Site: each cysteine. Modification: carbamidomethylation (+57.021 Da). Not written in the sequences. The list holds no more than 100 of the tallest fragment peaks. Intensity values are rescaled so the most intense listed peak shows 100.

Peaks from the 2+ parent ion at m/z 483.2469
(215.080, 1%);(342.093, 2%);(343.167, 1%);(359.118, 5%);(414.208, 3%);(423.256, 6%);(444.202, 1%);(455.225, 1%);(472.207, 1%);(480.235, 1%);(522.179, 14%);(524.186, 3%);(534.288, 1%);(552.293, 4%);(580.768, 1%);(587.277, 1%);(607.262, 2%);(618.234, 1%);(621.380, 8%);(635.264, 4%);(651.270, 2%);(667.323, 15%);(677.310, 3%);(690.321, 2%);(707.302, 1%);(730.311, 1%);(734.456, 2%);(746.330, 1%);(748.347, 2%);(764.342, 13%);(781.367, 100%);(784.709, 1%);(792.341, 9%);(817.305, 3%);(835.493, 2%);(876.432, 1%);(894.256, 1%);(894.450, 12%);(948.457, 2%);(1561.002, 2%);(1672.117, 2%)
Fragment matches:
- y3 +YIK, 423.256
- y4 +E, 552.293
- y5 +D, 667.323
- y6 +N, 781.367
- y7 +L, 894.450
- y4-H2O, 534.288
- y6-NH3, 764.342
- y7-H2O, 876.432
- NDE internal, 359.118
- NDEY internal, 522.179
Top hit: ALNDEYIK 99%
Formula: C43H68N10O15; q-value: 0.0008; From protein: Uncharacterized protein (PDIGIT_LOCUS7292, A0A9W4XQX5); Measured neutral mass: 964.479 Da

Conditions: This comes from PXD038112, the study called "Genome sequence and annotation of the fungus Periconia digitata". Species of origin: Periconia digitata. Conditions of this sample: strain: Y3 (CNCM I-4278); material: mycelium. Digested with trypsin. MS instrument: timsTOF Pro.